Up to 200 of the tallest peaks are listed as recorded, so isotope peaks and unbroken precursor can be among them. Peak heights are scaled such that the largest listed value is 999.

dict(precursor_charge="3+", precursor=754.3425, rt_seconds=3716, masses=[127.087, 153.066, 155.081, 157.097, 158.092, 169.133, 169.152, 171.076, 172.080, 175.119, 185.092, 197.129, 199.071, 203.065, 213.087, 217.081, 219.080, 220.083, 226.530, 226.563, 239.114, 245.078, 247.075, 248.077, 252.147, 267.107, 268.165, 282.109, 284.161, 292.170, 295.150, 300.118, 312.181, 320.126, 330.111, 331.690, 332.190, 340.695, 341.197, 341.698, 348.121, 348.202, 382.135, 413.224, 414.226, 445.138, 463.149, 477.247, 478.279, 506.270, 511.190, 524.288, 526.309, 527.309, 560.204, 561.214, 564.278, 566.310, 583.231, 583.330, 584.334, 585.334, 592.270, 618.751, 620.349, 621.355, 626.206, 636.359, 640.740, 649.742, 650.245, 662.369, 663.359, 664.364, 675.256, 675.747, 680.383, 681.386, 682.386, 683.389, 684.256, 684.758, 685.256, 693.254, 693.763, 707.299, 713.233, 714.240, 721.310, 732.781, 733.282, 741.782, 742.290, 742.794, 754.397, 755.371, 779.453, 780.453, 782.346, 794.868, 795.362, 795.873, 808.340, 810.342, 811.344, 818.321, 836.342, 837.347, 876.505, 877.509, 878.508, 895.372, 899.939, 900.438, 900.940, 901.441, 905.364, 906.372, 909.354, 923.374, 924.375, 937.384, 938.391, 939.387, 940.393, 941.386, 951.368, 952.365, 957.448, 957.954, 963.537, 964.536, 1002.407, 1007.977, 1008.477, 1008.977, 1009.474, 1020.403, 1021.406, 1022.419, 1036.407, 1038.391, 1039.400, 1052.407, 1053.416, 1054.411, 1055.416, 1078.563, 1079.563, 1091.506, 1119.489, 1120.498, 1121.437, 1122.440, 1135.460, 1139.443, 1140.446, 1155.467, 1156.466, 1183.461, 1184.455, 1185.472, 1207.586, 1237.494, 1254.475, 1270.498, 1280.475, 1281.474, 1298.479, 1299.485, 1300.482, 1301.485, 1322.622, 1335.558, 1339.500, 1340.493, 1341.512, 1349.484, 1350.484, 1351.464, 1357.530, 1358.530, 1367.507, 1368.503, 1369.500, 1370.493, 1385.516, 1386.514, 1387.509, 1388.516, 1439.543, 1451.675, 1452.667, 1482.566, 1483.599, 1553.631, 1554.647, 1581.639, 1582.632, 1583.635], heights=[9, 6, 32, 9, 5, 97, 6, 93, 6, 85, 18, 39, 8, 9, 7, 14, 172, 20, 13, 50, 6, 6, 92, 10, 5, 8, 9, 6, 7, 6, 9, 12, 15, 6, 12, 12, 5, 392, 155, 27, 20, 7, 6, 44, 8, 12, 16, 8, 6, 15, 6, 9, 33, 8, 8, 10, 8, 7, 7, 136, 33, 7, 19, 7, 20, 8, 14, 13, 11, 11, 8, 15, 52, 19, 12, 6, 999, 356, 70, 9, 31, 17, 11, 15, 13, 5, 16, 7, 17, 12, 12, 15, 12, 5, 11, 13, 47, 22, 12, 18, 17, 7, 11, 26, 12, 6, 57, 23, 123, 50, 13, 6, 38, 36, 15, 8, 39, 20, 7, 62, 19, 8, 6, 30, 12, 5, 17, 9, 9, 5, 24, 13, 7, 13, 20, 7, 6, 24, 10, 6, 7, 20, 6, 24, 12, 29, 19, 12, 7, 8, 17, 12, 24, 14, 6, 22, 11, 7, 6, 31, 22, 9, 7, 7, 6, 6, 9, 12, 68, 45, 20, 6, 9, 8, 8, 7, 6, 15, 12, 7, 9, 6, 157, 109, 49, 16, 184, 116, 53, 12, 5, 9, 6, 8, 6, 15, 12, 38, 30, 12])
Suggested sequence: DMTDPLHEDEDSPVPGLTHR
Probability: 0.99
PTMs: none
Elemental formula: C94H145N27O36S
Calculated mass: 2260.0066 Da
Matched intensity: 83%
Bonds covered: 18 of 19
Protein match: L-lysine 2,3-aminomutase (Ferpe_0541, H9UAY6)
Protein positions: 95-114
Neutral mass: 2260.006 Da
Identified fragments: 127.087 is internal PG-CO, 155.081 is internal PG, 157.097 is internal SP-CO, 158.092 is y1-NH3, 169.133 is internal PV-CO, 175.119 is y1, 185.092 is internal SP, 197.129 is internal PV, 199.071 is internal TD-H2O, 203.065 is internal DS, 213.087 is internal DP, 217.081 is internal TD, 219.080 is a2, 220.083 is a2 iso1, 239.114 is internal TH, 245.078 is internal ED, 247.075 is b2, 248.077 is b2 iso1, 267.107 is internal HE, 268.165 is internal PGL, 282.109 is internal DSP-H2O, 284.161 is internal SPV, 292.170 is y5^2, 295.150 is y2-NH3, 300.118 is internal DSP, 312.181 is y2, 320.126 is a3, 330.111 is b3-H2O, 331.690 is y6-H2O^2, 332.190 is y6-H2O^2 iso1, 340.695 is y6^2, 341.197 is y6^2 iso1, 341.698 is y6^2 iso2, 348.121 is b3, 348.202 is internal PLH, 382.135 is internal HED, 413.224 is y3, 414.226 is y3 iso1, 445.138 is b4-H2O, 463.149 is b4, 477.247 is internal PLHE, 506.270 is internal PGLTH, 526.309 is y4, 527.309 is y4 iso1, 560.204 is b5, 566.310 is y5-NH3, 583.231 is b10-H2O^2, 583.330 is y5, 584.334 is y5 iso1, 585.334 is y5 iso2, 592.270 is internal PLHED, 640.740 is b11-H2O^2, 649.742 is b11^2, 650.245 is b11^2 iso1, 662.369 is y6-H2O, 663.359 is y6-NH3, 664.364 is y6-NH3 iso1, 680.383 is y6, 681.386 is y6 iso1, 682.386 is y6 iso2, 683.389 is y6 iso3, 684.256 is b12-H2O^2, 684.758 is b12-H2O^2 iso1, 685.256 is b12-H2O^2 iso2, 693.254 is b12^2, 721.310 is internal PLHEDE, 732.781 is b13-H2O^2, 733.282 is b13-H2O^2 iso1, 741.782 is b13^2, 779.453 is y7, 780.453 is y7 iso1, 782.346 is a7, 794.868 is y14^2, 795.362 is y14^2 iso1, 810.342 is b7, 811.344 is b7 iso1, 876.505 is y8, 877.509 is y8 iso1, 878.508 is y8 iso2, 899.939 is y16^2, 900.438 is y16^2 iso1, 900.940 is y16^2 iso2, 901.441 is y16^2 iso3, 939.387 is b8, 940.393 is b8 iso1, 957.448 is y17^2, 957.954 is y17^2 iso1, 963.537 is y9, 964.536 is y9 iso1, 1007.977 is y18^2, 1008.477 is y18^2 iso1, 1008.977 is y18^2 iso2, 1009.474 is y18^2 iso3, 1036.407 is b9-H2O, 1054.411 is b9, 1055.416 is b9 iso1, 1078.563 is y10, 1079.563 is y10 iso1, 1155.467 is a10, 1156.466 is a10 iso1, 1183.461 is b10, 1184.455 is b10 iso1, 1280.475 is b11-H2O, 1281.474 is b11-H2O iso1, 1298.479 is b11, 1299.485 is b11 iso1, 1300.482 is b11 iso2, 1301.485 is b11 iso3, 1322.622 is y12, 1367.507 is b12-H2O, 1368.503 is b12-H2O iso1, 1369.500 is b12-H2O iso2, 1370.493 is b12-H2O iso3, 1385.516 is b12, 1386.514 is b12 iso1, 1387.509 is b12 iso2, 1388.516 is b12 iso3, 1451.675 is y13, 1452.667 is y13 iso1, 1482.566 is b13, 1553.631 is a14, 1554.647 is a14 iso1, 1581.639 is b14, 1582.632 is b14 iso1, 1583.635 is b14 iso2

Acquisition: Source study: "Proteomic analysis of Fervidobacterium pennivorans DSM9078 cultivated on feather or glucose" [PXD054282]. Species: Fervidobacterium pennivorans DSM 9078. Recorded for this sample: strain: DSM 9078; genome: CP003260. The digesting enzyme was trypsin. MS used: Orbitrap Exploris 480.